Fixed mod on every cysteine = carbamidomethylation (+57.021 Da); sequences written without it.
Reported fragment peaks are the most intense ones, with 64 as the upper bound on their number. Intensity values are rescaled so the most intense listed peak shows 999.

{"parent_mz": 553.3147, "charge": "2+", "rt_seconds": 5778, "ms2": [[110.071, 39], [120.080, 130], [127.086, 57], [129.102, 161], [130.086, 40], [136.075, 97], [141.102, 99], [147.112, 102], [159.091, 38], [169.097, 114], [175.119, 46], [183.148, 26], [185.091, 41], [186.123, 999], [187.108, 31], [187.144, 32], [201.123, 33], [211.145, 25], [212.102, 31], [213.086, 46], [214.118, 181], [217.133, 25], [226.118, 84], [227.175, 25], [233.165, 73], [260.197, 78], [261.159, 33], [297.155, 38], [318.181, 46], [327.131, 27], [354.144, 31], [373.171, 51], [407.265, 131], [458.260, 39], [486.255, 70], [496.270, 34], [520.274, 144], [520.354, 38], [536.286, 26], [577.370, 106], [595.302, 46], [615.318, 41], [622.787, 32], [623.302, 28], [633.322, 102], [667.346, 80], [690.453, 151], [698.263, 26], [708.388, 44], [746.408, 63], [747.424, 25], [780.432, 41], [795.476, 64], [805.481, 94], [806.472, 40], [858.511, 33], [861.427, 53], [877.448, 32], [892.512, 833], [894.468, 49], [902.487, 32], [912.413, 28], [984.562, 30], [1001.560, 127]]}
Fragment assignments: 186.123 a2, 892.512 y8, 214.118 b2, 129.102 y1-H2O, 690.453 y6, 407.265 y3, 120.080 immonium F, 169.097 internal VS-H2O, 577.370 y5, 147.112 y1, 805.481 y7, 260.197 y2, 233.165 internal LF-CO, 373.171 internal SDLG, 318.181 internal GLF, 130.086 y1-NH3, 520.354 y4, 261.159 internal LF, 187.108 internal VS
Candidate: NVSDLGLFIK
Chance of being right: 99%
Other candidates: n/a
Mods: none
Elemental formula: C51H84N12O15
Theoretical neutral mass: 1104.6179 Da
Error: -2.8 ppm
Matched intensity: 61%
Backbone bonds with an ion: 8 of 9
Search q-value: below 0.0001
Organism: Homo sapiens
Measured neutral mass: 1104.615 Da
Order not fixed by the main ion series: N1-V2

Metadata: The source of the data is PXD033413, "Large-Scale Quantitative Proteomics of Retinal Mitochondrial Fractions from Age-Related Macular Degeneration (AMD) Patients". The sample material stems from Homo sapiens. Recorded for this sample: material: retinal pigment epithelium, organelle-enriched fraction; clinical group: no AMD (Minnesota Grading System stage 1). Protease: trypsin. Instrument = Orbitrap Fusion Lumos.